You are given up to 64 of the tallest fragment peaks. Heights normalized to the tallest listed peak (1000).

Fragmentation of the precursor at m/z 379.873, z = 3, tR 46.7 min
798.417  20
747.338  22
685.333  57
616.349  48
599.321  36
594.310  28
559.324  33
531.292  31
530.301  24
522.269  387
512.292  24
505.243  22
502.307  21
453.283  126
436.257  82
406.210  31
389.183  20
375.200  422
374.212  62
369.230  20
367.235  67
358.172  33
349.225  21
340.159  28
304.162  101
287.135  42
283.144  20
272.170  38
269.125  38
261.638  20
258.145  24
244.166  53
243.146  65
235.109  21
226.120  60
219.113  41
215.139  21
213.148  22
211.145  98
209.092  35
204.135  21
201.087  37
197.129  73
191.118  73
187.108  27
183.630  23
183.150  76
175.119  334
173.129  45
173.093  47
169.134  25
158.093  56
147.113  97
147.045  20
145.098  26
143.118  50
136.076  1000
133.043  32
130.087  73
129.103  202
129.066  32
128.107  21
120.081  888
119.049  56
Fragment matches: 120.081 immonium F, 136.076 immonium Y, 158.093 y1-NH3, 173.093 int. AE-CO, 175.119 y1, 183.150 int. PL-CO, 191.118 int. FA-CO, 201.087 int. AE, 211.145 int. PL, 219.113 int. FA, 226.120 b2-NH3, 243.146 b2, 261.638 y4++, 287.135 y2-NH3, 304.162 y2, 358.172 y3-NH3, 375.200 y3, 436.257 b4-NH3, 453.283 b4, 502.307 int. KPLY, 505.243 y4-NH3, 522.269 y4, 599.321 b5-NH3, 616.349 b5, 685.333 y5, 798.417 y6
Hits:
* NKPLYFAER	secure, 99%
Formula: C53H80N14O14; Monoisotopic mass: 1136.5978 Da; Protein's organism: Bombyx mori; Order not fixed by the main ion series: N1-K2

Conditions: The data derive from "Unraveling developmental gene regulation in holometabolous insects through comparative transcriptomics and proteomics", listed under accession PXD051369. Taxon: Bombyx mori. Conditions of this sample: material: whole animal; time: pupa, day 3 post-pupation; stage: pupa. The proteins had been digested by trypsin. Setup: Orbitrap Exploris 480, HCD.